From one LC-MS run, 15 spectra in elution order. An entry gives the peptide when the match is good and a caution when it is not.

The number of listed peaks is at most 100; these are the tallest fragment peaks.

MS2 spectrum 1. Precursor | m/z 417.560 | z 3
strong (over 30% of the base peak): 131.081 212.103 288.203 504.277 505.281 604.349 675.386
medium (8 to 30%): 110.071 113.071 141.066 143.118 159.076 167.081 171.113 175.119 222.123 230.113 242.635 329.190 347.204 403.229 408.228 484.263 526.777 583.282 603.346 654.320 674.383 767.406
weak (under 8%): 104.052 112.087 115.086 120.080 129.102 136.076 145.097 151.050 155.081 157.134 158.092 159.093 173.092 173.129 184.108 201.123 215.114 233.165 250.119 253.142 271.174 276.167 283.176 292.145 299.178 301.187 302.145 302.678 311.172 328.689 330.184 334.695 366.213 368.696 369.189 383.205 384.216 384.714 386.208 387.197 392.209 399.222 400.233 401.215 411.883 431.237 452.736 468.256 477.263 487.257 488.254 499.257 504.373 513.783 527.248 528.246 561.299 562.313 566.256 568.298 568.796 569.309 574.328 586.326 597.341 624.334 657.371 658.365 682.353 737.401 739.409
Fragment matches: 175.119 is y1 +R, 276.167 is y2 +T, 347.204 is y3 +A, 484.263 is y4 +H, 242.635 is y4^2, 597.341 is y5 +L, 299.178 is y5^2, 334.695 is y6^2 +A, 392.209 is y7^2 +D, 499.257 is y9^2 +VD, 468.256 is b4, 583.282 is b5 +D, 292.145 is b5^2, 654.320 is b6 +A, 767.406 is b7 +L, 452.736 is b8^2 +H, 488.254 is b9^2 +A, 158.092 is y1-NH3, 329.190 is y3-H2O, 383.205 is y7-H2O^2, 568.298 is y10-H2O^2, 568.796 is y10-NH3^2, 566.256 is b5-NH3, 739.409 is a7, 411.883 is precursor-NH3^3, 110.071 is imm H, 112.087 is imm R-NH3
Hits:
1) (+26.02)-ARVDDALHATR [possible, 45%]

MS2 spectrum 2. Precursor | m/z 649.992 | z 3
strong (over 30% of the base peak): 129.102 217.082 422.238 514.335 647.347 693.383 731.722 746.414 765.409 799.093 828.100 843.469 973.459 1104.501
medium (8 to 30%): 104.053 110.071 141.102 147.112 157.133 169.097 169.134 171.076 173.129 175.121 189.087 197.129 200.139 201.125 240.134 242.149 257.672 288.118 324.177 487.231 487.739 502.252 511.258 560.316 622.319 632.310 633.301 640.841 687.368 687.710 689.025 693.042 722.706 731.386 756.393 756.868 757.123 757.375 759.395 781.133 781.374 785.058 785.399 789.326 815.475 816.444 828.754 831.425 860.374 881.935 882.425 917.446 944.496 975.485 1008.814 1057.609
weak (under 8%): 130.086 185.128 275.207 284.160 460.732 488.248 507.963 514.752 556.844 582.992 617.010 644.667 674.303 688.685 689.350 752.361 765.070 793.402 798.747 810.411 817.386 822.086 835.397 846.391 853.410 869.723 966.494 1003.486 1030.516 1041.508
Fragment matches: 175.121 is y1 +R, 560.316 is y5, 647.347 is y6 +S, 324.177 is y6^2, 746.414 is y7 +V, 843.469 is y8 +P, 422.238 is y8^2, 881.935 is y16^2, 917.446 is y17^2 +A, 185.128 is b2 +IA, 757.375 is b7, 973.459 is b9 +TD, 487.231 is b9^2, 1104.501 is b10 +M, 157.133 is a2, 284.160 is internal-PVS, 104.053 is imm M
Hits:
1) IADDRSVTDMPVSGEAKR isolated at M+1 [confident, 99%]
Explained intensity: 32%
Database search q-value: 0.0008
Protein: Endonuclease/exonuclease/phosphatase (Amuc_1518, B2ULF2)

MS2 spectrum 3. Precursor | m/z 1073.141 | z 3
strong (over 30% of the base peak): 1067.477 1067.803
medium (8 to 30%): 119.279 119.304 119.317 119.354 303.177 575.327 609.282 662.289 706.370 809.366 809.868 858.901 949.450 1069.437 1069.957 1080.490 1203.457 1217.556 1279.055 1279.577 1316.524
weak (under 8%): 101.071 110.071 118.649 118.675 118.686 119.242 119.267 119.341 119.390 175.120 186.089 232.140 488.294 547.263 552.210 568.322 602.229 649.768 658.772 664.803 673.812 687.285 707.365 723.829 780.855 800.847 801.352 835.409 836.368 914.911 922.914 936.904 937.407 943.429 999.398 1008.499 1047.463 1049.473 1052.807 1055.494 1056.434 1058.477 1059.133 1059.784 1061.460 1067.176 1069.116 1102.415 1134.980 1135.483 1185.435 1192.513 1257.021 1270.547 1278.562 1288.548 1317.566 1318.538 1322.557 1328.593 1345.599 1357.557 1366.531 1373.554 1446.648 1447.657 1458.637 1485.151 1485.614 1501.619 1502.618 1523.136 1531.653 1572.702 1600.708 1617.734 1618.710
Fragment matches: 175.120 is y1 +R, 232.140 is y2 +G, 303.177 is y3 +A, 488.294 is y5 +GK, 575.327 is y6 +S, 706.370 is y7 +M, 835.409 is y8 +E, 949.450 is y9 +N, 1080.490 is y10 +M, 1217.556 is y11 +H, 609.282 is y11^2, 1345.599 is y12 +Q, 1446.648 is y13 +T, 723.829 is y13^2, 780.855 is y14^2 +N, 1617.734 is y15 +G, 809.366 is y15^2, 858.901 is y16^2 +V, 1278.562 is y23^2, 547.263 is b4, 662.289 is b5 +D, 999.398 is b7 +C(+71.04)Y, 1102.415 is b8 +C, 1203.457 is b9 +T, 602.229 is b9^2, 1316.524 is b10 +I, 658.772 is b10^2, 1373.554 is b11 +G, 687.285 is b11^2, 1501.619 is b12 +Q, 1600.708 is b13 +V, 800.847 is b13^2, 936.904 is b16^2 +GNT, 1134.980 is b19^2 +QHM, 1328.593 is y12-NH3, 664.803 is y12-NH3^2, 1185.435 is b9-H2O, 649.768 is b10-H2O^2, 1288.548 is a10, 1572.702 is a13, 1067.477 is precursor-NH3^3, 186.089 is internal-GQ, 101.071 is imm Q, 110.071 is imm H, 801.352 is b13^2 iso1, 809.868 is y15^2 iso1, 937.407 is b16^2 iso1, 1067.803 is precursor-NH3^3 iso1, 1135.483 is b19^2 iso1, 1447.657 is y13 iso1, 1502.618 is b12 iso1
Hits:
1) RFNEDC(+71.04)YCTIGQVGNTQHMNEMSGKAGR [likely, 75%]

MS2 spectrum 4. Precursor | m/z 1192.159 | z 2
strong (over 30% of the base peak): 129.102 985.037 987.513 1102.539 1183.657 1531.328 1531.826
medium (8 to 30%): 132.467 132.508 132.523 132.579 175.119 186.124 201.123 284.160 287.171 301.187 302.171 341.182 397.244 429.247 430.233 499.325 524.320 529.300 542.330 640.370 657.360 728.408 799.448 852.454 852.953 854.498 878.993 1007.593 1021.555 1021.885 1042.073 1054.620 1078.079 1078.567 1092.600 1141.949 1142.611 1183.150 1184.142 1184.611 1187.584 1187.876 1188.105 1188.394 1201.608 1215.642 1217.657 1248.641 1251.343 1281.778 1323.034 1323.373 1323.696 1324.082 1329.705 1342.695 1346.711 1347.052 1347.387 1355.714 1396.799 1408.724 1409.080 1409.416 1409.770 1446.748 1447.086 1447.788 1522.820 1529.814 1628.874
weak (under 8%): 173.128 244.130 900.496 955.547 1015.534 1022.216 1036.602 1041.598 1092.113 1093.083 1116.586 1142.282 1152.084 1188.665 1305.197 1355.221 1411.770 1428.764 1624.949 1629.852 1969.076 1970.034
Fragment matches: 301.187 is y3 +GPK, 430.233 is y4 +E, 529.300 is y5 +V, 657.360 is y6 +Q, 987.513 is y10, 1102.539 is y11 +N(+0.98), 1201.608 is y12 +V, 1329.705 is y13 +K, 1428.764 is y14 +V, 1529.814 is y15 +T, 1628.874 is y16 +V, 878.993 is y17^2 +K, 1969.076 is y19 +PD, 985.037 is y19^2, 1092.113 is y21^2 +TL, 201.123 is b2 +SI, 302.171 is b3 +T, 854.498 is b8, 955.547 is b9 +T, 1054.620 is b10 +V, 1281.778 is b12 +KV, 1396.799 is b13 +N(+0.98), 1042.073 is b20^2, 129.102 is y1-H2O, 284.160 is b3-H2O, 397.244 is b4-H2O, 1036.602 is b10-H2O, 173.128 is a2, 1183.150 is precursor-H2O^2, 1183.657 is precursor-NH3^2, 341.182 is internal-PDK, 640.370 is internal-PDKVTV
Hits:
1) SITLPDKVTVKVN(+0.98)GSSVQVEGPK [confident, 99%]
Explained intensity: 39%
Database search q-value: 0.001
Protein: Large ribosomal subunit protein uL6 (rplF, B2UQM5)

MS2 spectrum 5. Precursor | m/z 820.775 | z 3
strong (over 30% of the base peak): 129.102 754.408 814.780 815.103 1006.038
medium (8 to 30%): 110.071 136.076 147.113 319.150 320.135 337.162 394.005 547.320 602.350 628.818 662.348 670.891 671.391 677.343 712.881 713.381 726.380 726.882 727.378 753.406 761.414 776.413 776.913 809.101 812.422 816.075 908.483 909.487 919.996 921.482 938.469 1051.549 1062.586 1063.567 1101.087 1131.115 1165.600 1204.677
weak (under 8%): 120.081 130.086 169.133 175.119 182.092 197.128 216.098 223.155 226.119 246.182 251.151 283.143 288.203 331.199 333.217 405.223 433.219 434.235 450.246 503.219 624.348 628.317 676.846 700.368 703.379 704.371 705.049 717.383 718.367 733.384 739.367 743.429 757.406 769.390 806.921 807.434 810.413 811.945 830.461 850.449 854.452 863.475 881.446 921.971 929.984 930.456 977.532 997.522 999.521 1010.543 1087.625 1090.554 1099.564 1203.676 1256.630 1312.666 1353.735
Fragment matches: 147.113 is y1 +K, 246.182 is y2 +V, 333.217 is y3 +S, 602.350 is y6 +PTA, 1087.625 is y10, 806.921 is y14^2, 863.475 is y15^2 +I, 919.996 is y16^2 +I, 977.532 is y17^2 +D, 1006.038 is y18^2 +G, 1062.586 is y19^2 +I, 1131.115 is y20^2 +H, 754.408 is y20^3, 337.162 is b3 +QAH, 450.246 is b4 +I, 929.984 is b16^2, 129.102 is y1-H2O, 130.086 is y1-NH3, 854.452 is y15-H2O^2, 997.522 is y18-NH3^2, 182.092 is b2-H2O, 319.150 is b3-H2O, 320.135 is b3-NH3, 433.219 is b4-NH3, 830.461 is b8-H2O, 921.482 is b16-NH3^2, 1099.564 is b20-NH3^2, 814.780 is precursor-H2O^3, 815.103 is precursor-NH3^3, 110.071 is imm H
Hits:
1) QAHIGDIITC(+71.04)HIRESIPTASVK [likely, 70%]

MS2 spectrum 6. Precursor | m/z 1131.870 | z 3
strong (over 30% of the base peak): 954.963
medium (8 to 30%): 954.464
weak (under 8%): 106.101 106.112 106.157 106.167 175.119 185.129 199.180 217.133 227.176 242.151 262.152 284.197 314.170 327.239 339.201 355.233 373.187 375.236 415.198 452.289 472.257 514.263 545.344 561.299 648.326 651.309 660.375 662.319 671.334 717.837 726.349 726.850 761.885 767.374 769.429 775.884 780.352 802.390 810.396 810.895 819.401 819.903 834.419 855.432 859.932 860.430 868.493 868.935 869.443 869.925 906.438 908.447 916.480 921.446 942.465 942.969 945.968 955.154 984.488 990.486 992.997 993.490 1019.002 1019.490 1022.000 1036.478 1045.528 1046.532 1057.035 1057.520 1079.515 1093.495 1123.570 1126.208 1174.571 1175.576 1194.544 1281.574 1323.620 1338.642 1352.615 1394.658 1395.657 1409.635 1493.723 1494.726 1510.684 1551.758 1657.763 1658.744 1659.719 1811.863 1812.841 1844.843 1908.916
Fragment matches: 175.119 is y1 +R, 262.152 is y2 +S, 375.236 is y3 +L, 545.344 is y5 +GI, 660.375 is y6 +D, 834.419 is y7 +C(+71.04), 921.446 is y8 +S, 1036.478 is y9 +D, 1093.495 is y10 +G, 1194.544 is y11 +T, 1281.574 is y12 +S, 1352.615 is y13 +A, 1409.635 is y14 +G, 1510.684 is y15 +T, 1657.763 is y16 +F, 185.129 is b2 +IA, 314.170 is b3 +E, 651.309 is b6 +AEH, 780.352 is b7 +E, 908.447 is b8 +K, 1079.515 is b10 +GN, 1323.620 is b12 +PF, 662.319 is b12^2, 726.349 is b13^2 +Q, 775.884 is b14^2 +V, 819.401 is b15^2 +S, 868.935 is b16^2 +V, 942.465 is b17^2 +F, 992.997 is b18^2 +T, 1057.035 is b20^2 +GA, 717.837 is b13-NH3^2, 767.374 is b14-NH3^2, 810.396 is b15-H2O^2, 810.895 is b15-NH3^2, 859.932 is b16-H2O^2, 860.430 is b16-NH3^2, 984.488 is b18-NH3^2, 1126.208 is precursor-NH3^3, 284.197 is internal-GIL, 373.187 is internal-PFQ, 472.257 is internal-PFQV, 726.850 is b13^2 iso1, 819.903 is b15^2 iso1, 869.443 is b16^2 iso1, 942.969 is b17^2 iso1, 993.490 is b18^2 iso1
Hits:
1) IAEAEHEKGNPFQVSVFTGASTGDSC(+71.04)DGILSR [probable, 90%]
Explained intensity: 41%
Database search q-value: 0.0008
Protein: Succinate CoA transferase (Amuc_0206, B2UMA1)

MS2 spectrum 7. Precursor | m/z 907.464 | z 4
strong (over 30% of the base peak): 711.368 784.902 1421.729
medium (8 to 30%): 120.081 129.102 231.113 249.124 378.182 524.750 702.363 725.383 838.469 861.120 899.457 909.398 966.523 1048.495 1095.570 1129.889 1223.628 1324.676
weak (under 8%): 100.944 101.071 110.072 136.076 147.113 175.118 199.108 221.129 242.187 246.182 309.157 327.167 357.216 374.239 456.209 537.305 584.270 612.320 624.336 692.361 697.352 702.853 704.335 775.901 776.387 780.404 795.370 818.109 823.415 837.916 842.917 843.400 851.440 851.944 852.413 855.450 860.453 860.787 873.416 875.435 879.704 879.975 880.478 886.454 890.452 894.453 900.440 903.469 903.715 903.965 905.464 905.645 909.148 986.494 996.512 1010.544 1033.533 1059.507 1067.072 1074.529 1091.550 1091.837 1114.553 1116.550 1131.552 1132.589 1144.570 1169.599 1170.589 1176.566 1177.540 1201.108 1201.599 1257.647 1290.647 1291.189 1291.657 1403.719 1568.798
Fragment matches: 175.118 is y1 +R, 692.361 is y6, 1048.495 is y10, 524.750 is y10^2, 1177.540 is y11 +E, 242.187 is b2 +IK, 357.216 is b3 +D, 873.416 is b8, 986.494 is b9 +L, 1114.553 is b10 +Q, 860.453 is b24^3, 101.071 is imm Q, 110.072 is imm H, 120.081 is imm F, 860.787 is b24^3 iso1, 861.120 is b24^3 iso2
Hits:
1) IKDC(+71.04)GGIDLQILGIGRTGHIGFNEPGSDDTTVTR [unlikely, 35%]

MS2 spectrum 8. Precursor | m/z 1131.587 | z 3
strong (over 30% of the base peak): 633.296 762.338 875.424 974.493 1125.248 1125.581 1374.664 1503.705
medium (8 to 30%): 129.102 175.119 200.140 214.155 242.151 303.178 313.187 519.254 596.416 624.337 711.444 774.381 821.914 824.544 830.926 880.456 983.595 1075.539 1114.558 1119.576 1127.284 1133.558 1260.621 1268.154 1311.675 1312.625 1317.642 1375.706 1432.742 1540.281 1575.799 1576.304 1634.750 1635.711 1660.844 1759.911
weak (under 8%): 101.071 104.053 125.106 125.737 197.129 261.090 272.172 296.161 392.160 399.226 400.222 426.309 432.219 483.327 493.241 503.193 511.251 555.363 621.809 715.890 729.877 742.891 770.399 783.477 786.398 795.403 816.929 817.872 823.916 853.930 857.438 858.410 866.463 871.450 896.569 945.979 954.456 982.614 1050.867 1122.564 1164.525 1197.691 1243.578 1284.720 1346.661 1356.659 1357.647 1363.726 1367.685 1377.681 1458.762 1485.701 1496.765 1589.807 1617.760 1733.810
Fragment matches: 175.119 is y1 +R, 272.172 is y2 +P, 555.363 is y5 +IAV, 783.477 is y7 +VE, 896.569 is y8 +I, 983.595 is y9 +S, 1363.726 is y12 +ENH, 853.930 is y15^2 +PMD, 1268.154 is y22^2, 1311.675 is y23^2 +S, 1432.742 is y25^2 +LE, 1496.765 is y26^2 +Q, 1540.281 is y27^2 +S, 1575.799 is y28^2 +A, 1050.867 is y28^3, 242.151 is b2 +QL, 313.187 is b3 +A, 400.222 is b4 +S, 770.399 is b7 +QLE, 857.438 is b8 +S, 1367.685 is y24-NH3^2, 296.161 is b3-NH3, 511.251 is b5-NH3, 624.337 is b6-NH3, 101.071 is a1, 214.155 is a2, 1125.248 is precursor-H2O^3, 1125.581 is precursor-NH3^3, 104.053 is imm M, 1576.304 is y28^2 iso1
Hits:
1) QLASQLESPEFLRVSPMDENHSIVEIAVPR isolated at M+1 [probable, 90%]
Explained intensity: 33%
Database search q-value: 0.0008
Protein: TrkA-N domain protein (Amuc_0807, B2UQA5)

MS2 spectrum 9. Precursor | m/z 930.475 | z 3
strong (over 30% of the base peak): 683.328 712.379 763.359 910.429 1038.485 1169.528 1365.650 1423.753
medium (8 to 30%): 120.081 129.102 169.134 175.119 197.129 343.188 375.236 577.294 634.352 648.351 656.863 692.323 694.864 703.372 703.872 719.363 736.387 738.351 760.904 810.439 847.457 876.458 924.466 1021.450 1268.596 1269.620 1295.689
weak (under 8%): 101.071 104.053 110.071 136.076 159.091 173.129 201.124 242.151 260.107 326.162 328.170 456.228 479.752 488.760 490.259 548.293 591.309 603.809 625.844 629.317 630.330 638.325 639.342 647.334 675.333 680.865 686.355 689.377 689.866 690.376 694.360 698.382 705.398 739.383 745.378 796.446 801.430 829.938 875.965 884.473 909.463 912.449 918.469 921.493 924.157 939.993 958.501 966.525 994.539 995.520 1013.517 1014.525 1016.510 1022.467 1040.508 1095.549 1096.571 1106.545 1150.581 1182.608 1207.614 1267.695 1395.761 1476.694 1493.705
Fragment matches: 175.119 is y1 +R, 375.236 is y3 +SL, 577.294 is y5 +SD, 692.323 is y6 +D, 763.359 is y7 +A, 910.429 is y8 +F, 1038.485 is y9 +Q, 1169.528 is y10 +M, 1268.596 is y11 +V, 1365.650 is y12 +P, 683.328 is y12^2, 1493.705 is y13 +Q, 343.188 is b2 +WR, 490.259 is b3 +F, 591.309 is b4 +T, 719.363 is b5 +Q, 847.457 is b6 +K, 548.293 is b8^2 +FT, 1182.608 is b9 +S, 1295.689 is b10 +L, 648.351 is b10^2, 1423.753 is b11 +Q, 712.379 is b11^2, 760.904 is b12^2 +P, 810.439 is b13^2 +V, 875.965 is b14^2 +M, 939.993 is b15^2 +Q, 1013.517 is b16^2 +F, 1106.545 is b18^2 +AD, 1021.450 is y9-NH3, 1476.694 is y13-NH3, 738.351 is y13-H2O^2, 326.162 is b2-NH3, 488.760 is b7-H2O^2, 639.342 is b10-H2O^2, 703.372 is b11-H2O^2, 703.872 is b11-NH3^2, 801.430 is b13-H2O^2, 1267.695 is a10, 1395.761 is a11, 924.466 is precursor-NH3^3, 169.134 is internal-PV-CO, 173.129 is internal-SL-CO, 197.129 is internal-PV, 201.124 is internal-SL, 242.151 is internal-LQ, 260.107 is internal-MQ, 328.170 is internal-PVM, 456.228 is internal-QPVM, 101.071 is imm Q, 104.053 is imm M, 120.081 is imm F, 159.091 is imm W
Hits:
1) WRFTQKFTSLQPVMQFADSDSLR isolated at M+1 [confident, 99%]
Explained intensity: 72%
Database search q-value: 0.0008
Protein: oligopeptidase A (Amuc_2167, B2UPU6)

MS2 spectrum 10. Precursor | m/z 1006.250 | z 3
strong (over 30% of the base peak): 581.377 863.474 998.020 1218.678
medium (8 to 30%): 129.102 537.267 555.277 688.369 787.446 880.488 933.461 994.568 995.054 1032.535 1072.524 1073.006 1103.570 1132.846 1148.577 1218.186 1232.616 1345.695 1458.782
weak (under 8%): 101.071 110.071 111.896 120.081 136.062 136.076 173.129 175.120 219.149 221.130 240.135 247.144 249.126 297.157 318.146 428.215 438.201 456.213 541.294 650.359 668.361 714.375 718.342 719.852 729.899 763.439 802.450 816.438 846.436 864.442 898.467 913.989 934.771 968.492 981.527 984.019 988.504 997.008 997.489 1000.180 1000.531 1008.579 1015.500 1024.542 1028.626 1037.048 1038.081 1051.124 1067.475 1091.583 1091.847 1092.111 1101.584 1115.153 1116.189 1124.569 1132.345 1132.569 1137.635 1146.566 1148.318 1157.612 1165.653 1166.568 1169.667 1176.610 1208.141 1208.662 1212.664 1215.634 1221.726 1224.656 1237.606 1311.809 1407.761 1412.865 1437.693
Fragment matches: 175.120 is y1 +R, 581.377 is y5, 880.488 is y8 +PSD, 1008.579 is y9 +K, 1137.635 is y10 +E, 1208.662 is y11 +A, 802.450 is y15^2, 994.568 is y19^2, 1051.124 is y20^2 +L, 1115.153 is y21^2 +K, 247.144 is b2 +VF, 688.369 is b7, 787.446 is b8 +V, 1028.626 is b10 +KL, 1311.809 is b13 +GLI, 1412.865 is b14 +T, 1218.186 is b24^2, 863.474 is y8-NH3, 219.149 is a2, 297.157 is internal-PAQ, 428.215 is internal-QVAE, 101.071 is imm Q, 120.081 is imm F, 1218.678 is b24^2 iso1
Hits:
1) VFAAGELVKLGLITPAQVAEKPSDPPIVR isolated at M+1 [probable, 90%]
Explained intensity: 39%
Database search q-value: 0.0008
Protein: Xaa-Pro aminopeptidase (Amuc_1106, B2UR47)

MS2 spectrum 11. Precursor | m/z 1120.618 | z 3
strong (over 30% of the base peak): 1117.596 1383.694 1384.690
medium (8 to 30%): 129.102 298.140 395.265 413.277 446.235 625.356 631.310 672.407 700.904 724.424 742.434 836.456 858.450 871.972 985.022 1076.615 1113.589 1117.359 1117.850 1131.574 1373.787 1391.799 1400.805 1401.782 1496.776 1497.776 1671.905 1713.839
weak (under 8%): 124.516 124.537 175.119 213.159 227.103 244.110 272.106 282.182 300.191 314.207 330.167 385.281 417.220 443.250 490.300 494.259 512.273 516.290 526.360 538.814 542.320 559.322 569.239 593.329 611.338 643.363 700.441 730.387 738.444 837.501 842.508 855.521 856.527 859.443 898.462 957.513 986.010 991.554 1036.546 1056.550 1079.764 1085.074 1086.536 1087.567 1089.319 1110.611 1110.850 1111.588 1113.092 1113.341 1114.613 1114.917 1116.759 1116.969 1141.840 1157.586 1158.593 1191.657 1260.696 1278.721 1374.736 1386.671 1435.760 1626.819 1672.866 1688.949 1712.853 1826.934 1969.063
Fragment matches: 446.235 is y5, 559.322 is y6 +I, 672.407 is y7 +L, 842.508 is y9 +AV, 1076.615 is y11 +PH, 538.814 is y11^2, 1400.805 is y15, 700.904 is y15^2, 1671.905 is y17 +PC(+71.04), 836.456 is y17^2, 871.972 is y18^2 +A, 1969.063 is y20 +PE, 985.022 is y20^2, 1085.074 is y22^2 +SI, 1435.760 is y28^2, 490.300 is b4, 700.441 is b6 +PI, 991.554 is b8 +YQ, 1191.657 is b10 +SL, 1278.721 is b11 +S, 1391.799 is b12 +I, 1688.949 is b15 +PEA, 129.102 is y1-H2O, 1260.696 is b11-H2O, 1373.787 is b12-H2O, 1114.613 is precursor-H2O^3, 1114.917 is precursor-NH3^3, 298.140 is internal-PEA, 314.207 is internal-LSI, 569.239 is internal-PEAPC(+71.04)
Hits:
1) KITFPIYQSLSIPEAPC(+71.04)PGGLPHAVLIGANGK [possible, 40%]

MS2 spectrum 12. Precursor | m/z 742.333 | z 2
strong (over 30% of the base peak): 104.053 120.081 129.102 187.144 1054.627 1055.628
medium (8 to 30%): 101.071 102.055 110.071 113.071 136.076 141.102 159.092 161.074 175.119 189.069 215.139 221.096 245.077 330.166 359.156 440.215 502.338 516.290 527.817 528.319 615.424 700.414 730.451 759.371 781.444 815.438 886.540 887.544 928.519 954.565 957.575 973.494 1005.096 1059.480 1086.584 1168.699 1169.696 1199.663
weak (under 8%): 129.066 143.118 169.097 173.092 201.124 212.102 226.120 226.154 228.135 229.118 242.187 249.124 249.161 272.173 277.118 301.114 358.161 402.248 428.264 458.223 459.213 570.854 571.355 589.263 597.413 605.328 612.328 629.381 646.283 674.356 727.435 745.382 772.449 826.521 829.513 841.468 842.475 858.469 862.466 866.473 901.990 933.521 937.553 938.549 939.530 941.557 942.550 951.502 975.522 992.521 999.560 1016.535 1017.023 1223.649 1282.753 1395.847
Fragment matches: 221.096 is y2 +MA, 173.092 is b2 +AT, 359.156 is b4 +GE, 458.223 is b5 +V, 589.263 is b6 +M, 646.283 is b7 +G, 759.371 is b8 +I, 1059.480 is b11 +ADN, 212.102 is b3-H2O, 440.215 is b5-H2O, 102.055 is imm E, 104.053 is imm M, 120.081 is imm F
Hits:
1) ATGEVMGIADNFGMA [probable, 90%]
Explained intensity: 17%
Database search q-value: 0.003

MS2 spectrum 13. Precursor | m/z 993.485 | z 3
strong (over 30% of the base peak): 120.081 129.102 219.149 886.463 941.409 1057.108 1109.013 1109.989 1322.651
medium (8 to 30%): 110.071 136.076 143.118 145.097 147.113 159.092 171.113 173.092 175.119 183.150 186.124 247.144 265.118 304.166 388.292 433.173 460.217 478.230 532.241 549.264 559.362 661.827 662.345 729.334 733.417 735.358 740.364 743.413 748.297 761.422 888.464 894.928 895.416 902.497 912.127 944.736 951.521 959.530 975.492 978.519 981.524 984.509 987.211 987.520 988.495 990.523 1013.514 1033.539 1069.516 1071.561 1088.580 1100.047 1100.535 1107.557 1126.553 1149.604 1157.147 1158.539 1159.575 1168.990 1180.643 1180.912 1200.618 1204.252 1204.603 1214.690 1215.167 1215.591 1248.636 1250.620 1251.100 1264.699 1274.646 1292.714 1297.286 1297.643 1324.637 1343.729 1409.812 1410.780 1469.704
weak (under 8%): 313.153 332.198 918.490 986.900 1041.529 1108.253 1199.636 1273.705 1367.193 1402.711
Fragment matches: 175.119 is y1 +R, 729.334 is y6, 941.409 is y8 +PD, 1069.516 is y9 +K, 1322.651 is y12 +PVG, 661.827 is y12^2, 1469.704 is y13 +F, 735.358 is y13^2, 894.928 is y16^2 +GFD, 1109.013 is y20^2, 1158.539 is y21^2 +V, 1250.620 is y23^2 +AL, 478.230 is b4, 549.264 is b5 +A, 662.345 is b6 +L, 761.422 is b7 +V, 313.153 is b3-H2O, 460.217 is b4-H2O, 532.241 is b5-NH3, 743.413 is b7-H2O, 332.198 is internal-FAL, 120.081 is imm F, 136.076 is imm Y
Hits:
1) DSKFALVPLCDGFDFPVGKPDGNGYYR isolated at M+1 [probable, 90%]
Explained intensity: 31%
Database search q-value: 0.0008
Protein: Peptidase M23 (Amuc_0391, B2UNB8)

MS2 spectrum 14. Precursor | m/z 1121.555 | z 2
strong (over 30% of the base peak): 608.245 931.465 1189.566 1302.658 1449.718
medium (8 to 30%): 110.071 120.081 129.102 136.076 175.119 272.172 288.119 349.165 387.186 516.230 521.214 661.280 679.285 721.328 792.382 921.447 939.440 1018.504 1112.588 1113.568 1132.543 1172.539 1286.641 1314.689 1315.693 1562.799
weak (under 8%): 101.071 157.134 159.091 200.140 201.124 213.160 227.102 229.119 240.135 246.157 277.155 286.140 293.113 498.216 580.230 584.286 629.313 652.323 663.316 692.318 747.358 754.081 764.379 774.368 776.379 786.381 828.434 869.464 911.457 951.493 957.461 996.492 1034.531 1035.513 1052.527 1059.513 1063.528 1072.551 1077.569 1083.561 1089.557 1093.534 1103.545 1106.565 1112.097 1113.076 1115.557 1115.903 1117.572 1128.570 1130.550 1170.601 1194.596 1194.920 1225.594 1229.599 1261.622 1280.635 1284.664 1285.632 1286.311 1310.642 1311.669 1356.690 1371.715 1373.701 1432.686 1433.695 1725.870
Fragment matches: 175.119 is y1 +R, 246.157 is y2 +A, 349.165 is y3 +C, 521.214 is y5 +GD, 608.245 is y6 +S, 721.328 is y7 +I, 931.465 is y9 +PI, 1018.504 is y10 +S, 1132.543 is y11 +N, 1189.566 is y12 +G, 1302.658 is y13 +L, 1449.718 is y14 +F, 1562.799 is y15 +L, 1725.870 is y16 +Y, 288.119 is b3 +TGE, 387.186 is b4 +V, 516.230 is b5 +E, 679.285 is b6 +Y, 792.382 is b7 +L, 939.440 is b8 +F, 1052.527 is b9 +L, 1310.642 is b12 +GNS, 1172.539 is y12-NH3, 1285.632 is y13-NH3, 1432.686 is y14-NH3, 498.216 is b5-H2O, 661.280 is b6-H2O, 774.368 is b7-H2O, 921.447 is b8-H2O, 1034.531 is b9-H2O, 764.379 is a7, 911.457 is a8, 201.124 is internal-IS, 229.119 is internal-EV, 277.155 is internal-YL, 286.140 is internal-GEV, 293.113 is internal-EY, 120.081 is imm F, 136.076 is imm Y, 1286.641 is y13-NH3 iso1, 1433.695 is y14-NH3 iso1
Hits:
1) TGEVEYLFLGNSPIISGDCAR isolated at M+1 [confident, 99%]
Explained intensity: 65%
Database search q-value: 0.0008
Protein: SecDF P1 head subdomain domain-containing protein (Amuc_2142, B2UPS2)

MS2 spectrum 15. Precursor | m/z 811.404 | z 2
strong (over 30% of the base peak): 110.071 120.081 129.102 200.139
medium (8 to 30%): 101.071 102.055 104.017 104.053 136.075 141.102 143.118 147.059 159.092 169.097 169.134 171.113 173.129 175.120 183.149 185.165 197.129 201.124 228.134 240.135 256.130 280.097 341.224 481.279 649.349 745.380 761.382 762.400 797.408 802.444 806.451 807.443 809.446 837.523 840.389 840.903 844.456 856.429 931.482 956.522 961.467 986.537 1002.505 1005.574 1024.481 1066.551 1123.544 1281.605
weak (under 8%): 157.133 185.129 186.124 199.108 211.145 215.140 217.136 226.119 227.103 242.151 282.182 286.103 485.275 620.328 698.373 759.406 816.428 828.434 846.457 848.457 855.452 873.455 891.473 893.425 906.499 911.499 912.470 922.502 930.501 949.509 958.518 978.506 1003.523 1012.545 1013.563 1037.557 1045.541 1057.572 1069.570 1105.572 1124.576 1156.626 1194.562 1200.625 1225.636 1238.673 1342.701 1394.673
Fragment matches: 280.097 is y2 +C(+71.04)S, 1194.562 is y11, 1281.605 is y12 +S, 1394.673 is y13 +I, 228.134 is b2 +NL, 341.224 is b3 +I, 986.537 is b9, 1156.626 is b11 +VA, 1342.701 is b13 +GE, 745.380 is y14-H2O^2, 481.279 is b5-H2O, 200.139 is a2, 102.055 is imm E, 104.053 is imm M
Hits:
1) NLISAVMKEVAGEC(+71.04)S [possible, 40%]

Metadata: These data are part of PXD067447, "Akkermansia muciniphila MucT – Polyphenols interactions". The biological source of the sample is Akkermansia muciniphila ATCC BAA-835. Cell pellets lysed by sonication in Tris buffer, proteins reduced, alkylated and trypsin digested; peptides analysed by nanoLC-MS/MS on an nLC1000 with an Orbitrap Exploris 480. Sample details: strain: MucT (ATCC BAA-835); material: cells; medium: basal medium; treatment: vehicle control; time: 21 h. enzyme=trypsin. The spectra come from Orbitrap Exploris 480, and fragmentation was by HCD.